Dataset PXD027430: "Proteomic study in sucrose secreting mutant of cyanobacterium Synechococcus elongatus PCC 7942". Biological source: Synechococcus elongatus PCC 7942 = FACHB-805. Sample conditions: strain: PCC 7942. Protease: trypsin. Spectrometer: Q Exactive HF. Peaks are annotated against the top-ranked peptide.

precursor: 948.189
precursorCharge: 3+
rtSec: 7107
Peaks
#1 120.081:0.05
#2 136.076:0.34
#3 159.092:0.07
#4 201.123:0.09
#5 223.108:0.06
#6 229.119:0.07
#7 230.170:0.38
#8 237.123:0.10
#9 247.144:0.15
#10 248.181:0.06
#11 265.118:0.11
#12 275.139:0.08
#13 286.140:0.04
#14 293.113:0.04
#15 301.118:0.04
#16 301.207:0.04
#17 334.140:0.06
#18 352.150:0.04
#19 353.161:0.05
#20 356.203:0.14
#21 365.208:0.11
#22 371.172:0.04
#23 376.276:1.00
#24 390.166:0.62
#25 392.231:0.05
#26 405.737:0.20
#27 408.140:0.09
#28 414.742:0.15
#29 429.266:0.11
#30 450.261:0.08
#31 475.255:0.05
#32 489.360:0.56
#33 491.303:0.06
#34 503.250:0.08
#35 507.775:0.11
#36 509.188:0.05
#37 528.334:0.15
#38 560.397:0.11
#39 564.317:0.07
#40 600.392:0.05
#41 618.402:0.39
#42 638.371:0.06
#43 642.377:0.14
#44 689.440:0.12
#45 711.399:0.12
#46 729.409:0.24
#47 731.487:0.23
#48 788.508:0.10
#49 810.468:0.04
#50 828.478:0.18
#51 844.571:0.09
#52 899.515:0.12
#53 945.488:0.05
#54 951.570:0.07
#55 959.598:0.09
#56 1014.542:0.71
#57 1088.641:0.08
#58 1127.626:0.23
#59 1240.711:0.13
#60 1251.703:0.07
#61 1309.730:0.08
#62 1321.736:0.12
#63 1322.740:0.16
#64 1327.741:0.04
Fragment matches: 376.276 = y1; 489.360 = y2; 618.402 = y3; 731.487 = y4; 844.571 = y5; 959.598 = y6; 1088.641 = y7; 1251.703 = y8; 301.207 = b1; 429.266 = b2; 528.334 = b3; 642.377 = b4; 729.409 = b5; 828.478 = b6; 899.515 = b7; 1014.542 = b8; 1127.626 = b9; 1240.711 = b10; 1327.741 = b11; 600.392 = y3-H2O; 711.399 = b5-H2O; 810.468 = b6-H2O; 1309.730 = b11-H2O; 201.123 = int. LS; 229.119 = int. DL; 237.123 = int. YT-CO; 265.118 = int. YT; 286.140 = int. VAD; 293.113 = int. YE; 334.140 = int. SYT-H2O; 352.150 = int. SYT; 408.140 = int. YED; 509.188 = int. TYED; 136.076 = immonium Y; 230.170 = cleaved tag
Shortlist:
* [+229.1629]-AQVNSVADLLSYTYEDLLEIK[+229.1629], 99%
Theoretical neutral mass: 2841.5417 Da
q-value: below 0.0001
Organism: Synechococcus elongatus
Measured neutral mass: 2841.545 Da
Residues the ladder does not order: Y12-T13